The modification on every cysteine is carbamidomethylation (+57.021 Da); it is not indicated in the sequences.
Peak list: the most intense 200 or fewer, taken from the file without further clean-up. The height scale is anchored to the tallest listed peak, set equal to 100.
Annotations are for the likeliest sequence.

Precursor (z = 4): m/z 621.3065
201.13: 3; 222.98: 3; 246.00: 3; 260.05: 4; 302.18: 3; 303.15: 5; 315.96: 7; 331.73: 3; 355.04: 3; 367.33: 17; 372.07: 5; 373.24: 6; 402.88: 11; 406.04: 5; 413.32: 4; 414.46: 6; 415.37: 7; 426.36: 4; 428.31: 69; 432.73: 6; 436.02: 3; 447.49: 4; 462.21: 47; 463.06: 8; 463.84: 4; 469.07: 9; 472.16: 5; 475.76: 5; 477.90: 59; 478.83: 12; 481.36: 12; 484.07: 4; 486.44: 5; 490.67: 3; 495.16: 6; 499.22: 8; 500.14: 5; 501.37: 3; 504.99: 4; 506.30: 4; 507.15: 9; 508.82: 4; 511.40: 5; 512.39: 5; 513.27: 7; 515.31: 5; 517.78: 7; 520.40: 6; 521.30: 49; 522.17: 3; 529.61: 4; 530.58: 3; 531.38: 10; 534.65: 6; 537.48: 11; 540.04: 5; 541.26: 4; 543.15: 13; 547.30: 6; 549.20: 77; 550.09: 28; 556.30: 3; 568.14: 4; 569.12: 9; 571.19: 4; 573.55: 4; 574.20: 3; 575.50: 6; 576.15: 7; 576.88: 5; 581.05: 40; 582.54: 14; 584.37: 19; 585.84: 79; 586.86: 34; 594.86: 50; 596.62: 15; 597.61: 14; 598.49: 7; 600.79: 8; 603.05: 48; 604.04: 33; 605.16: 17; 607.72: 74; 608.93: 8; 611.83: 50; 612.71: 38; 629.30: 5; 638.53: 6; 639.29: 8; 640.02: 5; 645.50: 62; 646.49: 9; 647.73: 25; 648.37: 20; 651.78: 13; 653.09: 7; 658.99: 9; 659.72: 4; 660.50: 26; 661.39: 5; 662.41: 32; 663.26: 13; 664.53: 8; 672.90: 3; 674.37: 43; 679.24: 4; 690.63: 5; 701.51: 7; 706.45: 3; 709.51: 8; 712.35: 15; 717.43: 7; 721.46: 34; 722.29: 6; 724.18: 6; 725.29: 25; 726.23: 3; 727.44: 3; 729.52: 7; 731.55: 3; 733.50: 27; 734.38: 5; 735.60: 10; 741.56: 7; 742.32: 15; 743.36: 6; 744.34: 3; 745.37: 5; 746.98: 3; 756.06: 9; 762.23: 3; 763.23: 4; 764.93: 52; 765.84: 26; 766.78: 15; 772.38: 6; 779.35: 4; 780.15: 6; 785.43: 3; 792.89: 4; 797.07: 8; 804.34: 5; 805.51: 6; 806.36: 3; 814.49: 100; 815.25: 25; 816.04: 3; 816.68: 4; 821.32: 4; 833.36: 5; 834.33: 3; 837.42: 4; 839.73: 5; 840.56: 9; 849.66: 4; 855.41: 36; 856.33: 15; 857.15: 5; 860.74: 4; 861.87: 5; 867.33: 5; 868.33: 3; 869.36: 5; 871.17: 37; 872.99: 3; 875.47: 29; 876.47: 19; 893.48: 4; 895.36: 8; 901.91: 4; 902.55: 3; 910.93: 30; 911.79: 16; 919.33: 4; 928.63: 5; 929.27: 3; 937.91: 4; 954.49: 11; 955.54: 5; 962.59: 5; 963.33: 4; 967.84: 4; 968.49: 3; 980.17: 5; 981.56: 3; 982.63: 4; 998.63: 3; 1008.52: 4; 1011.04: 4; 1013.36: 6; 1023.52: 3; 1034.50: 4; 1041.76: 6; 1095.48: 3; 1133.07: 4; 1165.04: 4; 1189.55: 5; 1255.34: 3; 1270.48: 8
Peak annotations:
462.21: y4
549.20: y5 +S
662.41: y6 +L
733.50: y7 +A
367.33: y7++
804.34: y8 +A
402.88: y8++
1034.50: y10 +DD
582.54: y11++ +E
647.73: y12++ +M
721.46: y13++ +F
764.93: y14++ +S
814.49: y15++ +V
871.17: y16++ +I
302.18: b3 +TAE
629.30: b7
742.32: b8 +L
855.41: b9 +I
954.49: b10 +V
594.86: b12++ +SF
660.50: b13++ +M
875.47: b17++
910.93: b18++ +A
712.35: y13-H2O++
469.07: b5-H2O
585.84: b12-H2O++
725.29: b8-NH3 or b14++
463.06: y4 isotope
550.09: y5 isotope
663.26: y6 isotope
734.38: y7 isotope
743.36: b8 isotope
856.33: b9 isotope
955.54: b10 isotope
Likeliest peptide: TAEGQAALIVSFMEDDAALSDSIK
Estimated confidence: firm
Alternative assignments: n/a
Calculated monoisotopic mass: 2481.1945 Da | Matched intensity: 37% | Backbone bonds with an ion: 14 of 23 | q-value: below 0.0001 | Measured neutral mass: 2481.197 Da | Order not shown by the fragments: T1-E3, G4-A7, D21-K24

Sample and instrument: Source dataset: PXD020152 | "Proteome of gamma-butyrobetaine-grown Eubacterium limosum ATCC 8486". The sample was sourced from Eubacterium limosum. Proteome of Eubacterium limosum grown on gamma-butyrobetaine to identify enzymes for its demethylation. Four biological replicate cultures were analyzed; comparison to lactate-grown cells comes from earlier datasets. Conditions of this sample: strain: ATCC 8486; genome: CP019962.1; material: cells; treatment: gamma-butyrobetaine as growth substrate; dose: 50 mM; medium: defined anaerobic low salt medium. Protease for the digest: trypsin. Measurements were performed with Orbitrap Fusion as the instrument. Low-resolution MS/MS; allow 0.5 m/z on fragment masses.